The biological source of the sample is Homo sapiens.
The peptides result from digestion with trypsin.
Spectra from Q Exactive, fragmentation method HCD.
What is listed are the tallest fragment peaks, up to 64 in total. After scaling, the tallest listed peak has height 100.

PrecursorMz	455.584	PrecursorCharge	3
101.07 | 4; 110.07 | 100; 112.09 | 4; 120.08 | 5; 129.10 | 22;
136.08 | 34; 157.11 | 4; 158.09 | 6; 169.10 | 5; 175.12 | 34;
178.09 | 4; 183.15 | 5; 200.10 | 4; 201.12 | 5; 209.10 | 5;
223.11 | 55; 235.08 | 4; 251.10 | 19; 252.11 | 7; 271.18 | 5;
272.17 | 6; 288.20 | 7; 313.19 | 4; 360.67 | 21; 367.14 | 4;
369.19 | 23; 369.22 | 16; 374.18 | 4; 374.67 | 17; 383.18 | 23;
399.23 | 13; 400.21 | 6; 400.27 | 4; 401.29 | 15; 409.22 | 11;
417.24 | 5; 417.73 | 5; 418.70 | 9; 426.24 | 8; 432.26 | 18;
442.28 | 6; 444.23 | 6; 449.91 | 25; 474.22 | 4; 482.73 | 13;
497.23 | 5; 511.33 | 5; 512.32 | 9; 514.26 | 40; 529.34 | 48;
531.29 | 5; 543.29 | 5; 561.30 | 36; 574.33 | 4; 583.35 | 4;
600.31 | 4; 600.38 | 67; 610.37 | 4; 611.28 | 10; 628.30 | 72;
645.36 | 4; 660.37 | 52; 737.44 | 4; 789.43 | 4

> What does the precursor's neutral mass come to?
A neutral mass of 1363.730 Da follows from (m/z − 1.00728) × 3.

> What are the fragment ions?
* 101.07 = Q immonium
* 110.07 = H immonium
* 112.09 = R-NH3 immonium
* 157.11 = y1-H2O
* 158.09 = y1-NH3
* 175.12 = y1
* 200.10 = internal AQ
* 209.10 = internal HA
* 252.11 = internal NH
* 271.18 = y2-NH3
* 288.20 = y2
* 313.19 = internal AQL
* 367.14 = internal N(deam)NH
* 369.22 = y6++
* 374.18 = b6-H2O++
* 374.67 = b6-NH3++
* 383.18 = b6++
* 399.23 = b3
* 401.29 = y3
* 417.73 = y7-NH3++
* 418.70 = b7++
* 426.24 = y7++
* 449.91 = precursor-NH3+++
* 474.22 = b8-NH3++
* 482.73 = b8++
* 497.23 = b4-NH3
* 511.33 = y4-H2O
* 512.32 = y4-NH3
* 514.26 = b4
* 529.34 = y4
* 583.35 = y5-NH3
* 600.31 = a5
* 600.38 = y5
* 611.28 = b5-NH3
* 628.30 = b5
* 737.44 = y6

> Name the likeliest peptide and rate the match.
#1 RLEN(deam)NHAQLLR (confidence 0.98)

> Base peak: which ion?
mz=110.07; ion=H immonium; description=the immonium ion of histidine

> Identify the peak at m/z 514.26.
m/z 514.26 is labelled b4, which refers to the first 4 residues (RLEN), charge 1+.

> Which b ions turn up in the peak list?
b3, b4, b5, b6, b7 and b8.